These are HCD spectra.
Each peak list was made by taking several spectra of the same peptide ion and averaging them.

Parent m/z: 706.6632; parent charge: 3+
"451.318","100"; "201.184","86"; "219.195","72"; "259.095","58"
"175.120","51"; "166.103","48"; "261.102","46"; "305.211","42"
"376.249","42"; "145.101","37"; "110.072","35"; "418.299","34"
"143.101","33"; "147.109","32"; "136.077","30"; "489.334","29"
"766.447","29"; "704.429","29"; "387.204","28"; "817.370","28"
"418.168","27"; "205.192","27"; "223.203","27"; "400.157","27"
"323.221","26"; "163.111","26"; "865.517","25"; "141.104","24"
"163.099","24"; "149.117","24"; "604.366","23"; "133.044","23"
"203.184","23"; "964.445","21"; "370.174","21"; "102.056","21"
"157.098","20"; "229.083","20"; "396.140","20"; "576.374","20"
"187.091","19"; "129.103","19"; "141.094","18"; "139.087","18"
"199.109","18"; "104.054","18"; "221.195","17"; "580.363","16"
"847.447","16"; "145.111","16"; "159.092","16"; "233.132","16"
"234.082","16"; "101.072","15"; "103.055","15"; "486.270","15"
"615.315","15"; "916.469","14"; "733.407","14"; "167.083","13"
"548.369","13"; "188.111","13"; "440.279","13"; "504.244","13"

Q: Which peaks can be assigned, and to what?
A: [(102.06, "imm. E"), (133.04, "imm. C(cam)"), (175.12, "y1"), (305.21, "whole tag"), (370.17, "y3-NH3"), (376.25, "b1"), (387.20, "y3"), (486.27, "y4"), (489.33, "b2"), (576.37, "a3"), (604.37, "b3"), (615.32, "y5"), (733.41, "b4"), (817.37, "y7"), (847.45, "b5"), (964.45, "y8")]

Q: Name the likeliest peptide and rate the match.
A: [+304.2054]-AIDENC[+57.0215]FFSDEVPDR
Match probability: 99%
Next best: n/a

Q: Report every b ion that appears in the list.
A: b1, b2, b3, b4 and b5.

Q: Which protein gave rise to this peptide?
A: Diguanylate cyclase DgcP (dgcP, P76245), residues 80 to 94.

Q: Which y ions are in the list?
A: y1, y3, y4, y5, y7 and y8.